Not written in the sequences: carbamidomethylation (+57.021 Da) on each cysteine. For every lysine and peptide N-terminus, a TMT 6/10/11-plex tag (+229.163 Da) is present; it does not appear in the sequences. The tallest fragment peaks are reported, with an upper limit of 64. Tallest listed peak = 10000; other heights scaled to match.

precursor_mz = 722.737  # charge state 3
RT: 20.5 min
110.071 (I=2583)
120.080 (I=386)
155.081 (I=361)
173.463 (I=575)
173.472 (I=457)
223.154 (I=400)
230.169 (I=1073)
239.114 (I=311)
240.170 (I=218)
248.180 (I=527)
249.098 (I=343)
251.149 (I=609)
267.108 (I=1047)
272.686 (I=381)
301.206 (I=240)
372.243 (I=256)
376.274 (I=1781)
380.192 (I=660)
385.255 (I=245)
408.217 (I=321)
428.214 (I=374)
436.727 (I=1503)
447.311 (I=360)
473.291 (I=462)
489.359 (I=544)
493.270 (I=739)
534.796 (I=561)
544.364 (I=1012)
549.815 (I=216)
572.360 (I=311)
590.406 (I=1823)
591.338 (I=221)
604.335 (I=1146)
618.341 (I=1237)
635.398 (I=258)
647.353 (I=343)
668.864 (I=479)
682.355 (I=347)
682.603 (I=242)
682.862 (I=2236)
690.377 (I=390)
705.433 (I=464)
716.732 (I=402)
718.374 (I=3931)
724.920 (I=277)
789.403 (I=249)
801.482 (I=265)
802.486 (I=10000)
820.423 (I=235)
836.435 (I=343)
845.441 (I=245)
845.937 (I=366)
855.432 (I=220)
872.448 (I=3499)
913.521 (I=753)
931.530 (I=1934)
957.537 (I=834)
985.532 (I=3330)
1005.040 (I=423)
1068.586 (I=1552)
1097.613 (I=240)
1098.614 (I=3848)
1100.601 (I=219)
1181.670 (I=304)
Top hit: AATMNPGILHEPDTIK
Chance of being right: 99%
Next best: n/a
Mods: only the fixed ones
Formula: C90[13C]8H162N22[15N]2O28S
Matched intensity: 81%
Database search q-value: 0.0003
Protein: Exportin-1 C-terminal domain-containing protein (CTHT_0002400, G0RZB7)
Observed mass: 2165.189 Da
Peak labels:
110.071 → H immonium
155.081 → internal PG
223.154 → internal LH-CO
230.169 → cleaved tag
239.114 → internal HE-CO
249.098 → internal HE-H2O
251.149 → internal LH
267.108 → internal HE
301.206 → b1
372.243 → b2
376.274 → y1
380.192 → internal LHE
473.291 → b3
489.359 → y2
534.796 → y7^2
590.406 → y3
591.338 → y8^2
604.335 → b4
618.341 → b10^2
647.353 → internal PGILHE
682.862 → b11^2
690.377 → a5
705.433 → y4
716.732 → precursor-H2O^3
718.374 → b5
724.920 → y11^2
802.486 → y5
872.448 → b7
913.521 → y6-H2O
931.530 → y6
957.537 → a8
985.532 → b8
1068.586 → y7
1098.614 → b9
1181.670 → y8

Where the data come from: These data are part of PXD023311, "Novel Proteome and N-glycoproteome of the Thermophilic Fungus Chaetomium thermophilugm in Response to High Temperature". Organism: Thermochaetoides thermophila. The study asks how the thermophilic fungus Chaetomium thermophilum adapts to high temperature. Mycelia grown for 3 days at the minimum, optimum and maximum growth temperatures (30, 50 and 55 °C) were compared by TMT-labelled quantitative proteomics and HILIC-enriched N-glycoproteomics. Conditions of this sample: strain: CGMCC 3.17990; material: mycelium; medium: CCM medium; time: 3 days growth; temperature: 30, 50 and 55 °C mixed in one TMT set; fraction: 1. For digestion, trypsin was used. These are HCD spectra acquired on Q Exactive Plus.